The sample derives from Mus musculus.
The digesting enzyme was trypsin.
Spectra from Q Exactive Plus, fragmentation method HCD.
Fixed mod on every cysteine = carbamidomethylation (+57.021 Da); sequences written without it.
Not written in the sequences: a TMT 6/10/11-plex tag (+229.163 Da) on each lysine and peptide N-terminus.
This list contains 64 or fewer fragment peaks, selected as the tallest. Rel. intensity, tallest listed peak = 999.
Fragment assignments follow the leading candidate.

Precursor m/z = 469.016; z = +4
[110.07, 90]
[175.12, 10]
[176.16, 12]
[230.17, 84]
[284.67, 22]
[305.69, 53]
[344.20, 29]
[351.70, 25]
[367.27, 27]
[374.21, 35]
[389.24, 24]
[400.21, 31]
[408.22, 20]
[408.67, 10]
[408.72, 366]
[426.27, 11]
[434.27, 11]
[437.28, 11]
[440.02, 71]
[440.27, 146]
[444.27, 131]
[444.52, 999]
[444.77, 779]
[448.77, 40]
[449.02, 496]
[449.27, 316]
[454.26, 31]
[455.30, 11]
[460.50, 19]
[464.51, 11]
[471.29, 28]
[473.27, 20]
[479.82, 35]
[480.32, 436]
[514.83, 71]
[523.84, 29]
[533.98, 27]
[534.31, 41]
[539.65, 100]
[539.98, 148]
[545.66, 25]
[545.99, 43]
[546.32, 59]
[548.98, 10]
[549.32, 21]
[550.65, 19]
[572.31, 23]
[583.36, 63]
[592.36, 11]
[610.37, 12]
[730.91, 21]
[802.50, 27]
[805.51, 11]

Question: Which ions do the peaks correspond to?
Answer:
110.07: imm H
230.17: intact tag
305.69: b(3)++
367.27: y(2)++
374.21: b(4)++
408.72: b(5)-H3PO4++
426.27: a(2)+
444.52: precursor-H3PO4++++
444.77: precursor-H3PO4++++ isotope
454.26: b(2)+
464.51: precursor-H2O++++
480.32: y(4)++
514.83: y(5)-H3PO4++
583.36: y(6)-H3PO4++
610.37: b(3)+

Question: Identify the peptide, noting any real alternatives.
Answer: SHRHS[Phospho]PEKK (confidence 0.99)

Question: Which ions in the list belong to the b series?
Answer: b2, b3 and b4.

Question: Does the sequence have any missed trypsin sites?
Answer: Uncut after R3 and K8; total 2.

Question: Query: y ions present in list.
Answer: y2 and y4.

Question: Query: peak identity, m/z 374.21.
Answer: m/z 374.21 corresponds to b(4)++, i.e. the first 4 residues (SHRH), charge 2+.